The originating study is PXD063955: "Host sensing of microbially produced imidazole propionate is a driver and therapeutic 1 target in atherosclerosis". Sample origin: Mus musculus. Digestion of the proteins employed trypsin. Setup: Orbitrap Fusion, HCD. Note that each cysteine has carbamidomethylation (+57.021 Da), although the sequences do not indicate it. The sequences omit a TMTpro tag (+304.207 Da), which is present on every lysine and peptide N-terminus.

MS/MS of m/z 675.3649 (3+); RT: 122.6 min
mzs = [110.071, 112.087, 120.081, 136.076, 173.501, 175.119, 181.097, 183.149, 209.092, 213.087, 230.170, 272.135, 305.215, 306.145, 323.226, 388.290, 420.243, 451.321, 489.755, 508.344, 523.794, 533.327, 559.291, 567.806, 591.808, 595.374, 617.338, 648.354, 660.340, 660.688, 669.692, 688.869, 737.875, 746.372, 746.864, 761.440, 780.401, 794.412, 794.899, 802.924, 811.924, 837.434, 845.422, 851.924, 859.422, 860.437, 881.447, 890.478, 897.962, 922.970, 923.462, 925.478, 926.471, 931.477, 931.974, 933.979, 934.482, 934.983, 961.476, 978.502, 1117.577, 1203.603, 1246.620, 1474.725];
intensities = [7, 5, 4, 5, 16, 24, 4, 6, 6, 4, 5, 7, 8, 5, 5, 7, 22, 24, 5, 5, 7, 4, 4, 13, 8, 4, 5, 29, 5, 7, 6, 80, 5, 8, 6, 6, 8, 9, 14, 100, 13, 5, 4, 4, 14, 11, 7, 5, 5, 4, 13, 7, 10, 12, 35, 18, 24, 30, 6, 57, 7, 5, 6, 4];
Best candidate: N(deam)LDIERPTYTNLNR
Confidence in the match: 0.99
Runners-up: none in contention
PTMs: deamidation on N1; Cleavages seen: 11 of 13
Annotation: R-NH3 immonium 112.09 | Y immonium 136.08 | y1 175.12 | y2-NH3 272.14 | whole tag 305.22 | b1 420.24 | y8²⁺ 489.76 | b6²⁺ 523.79 | b2 533.33 | y9-NH3²⁺ 559.29 | y9²⁺ 567.81 | y5 617.34 | b3 648.35 | precursor-NH3³⁺ 669.69 | y11²⁺ 688.87 | y12-NH3²⁺ 737.88 | b4 761.44 | y6 780.40 | y13-NH3²⁺ 794.41 | y13²⁺ 802.92 | b11²⁺ 811.92 | y7 881.45 | b5 890.48 | b13²⁺ 925.48 | y8-NH3 961.48 | y8 978.50 | y9-NH3 1117.58 | y10-NH3 1246.62 | y12-NH3 1474.73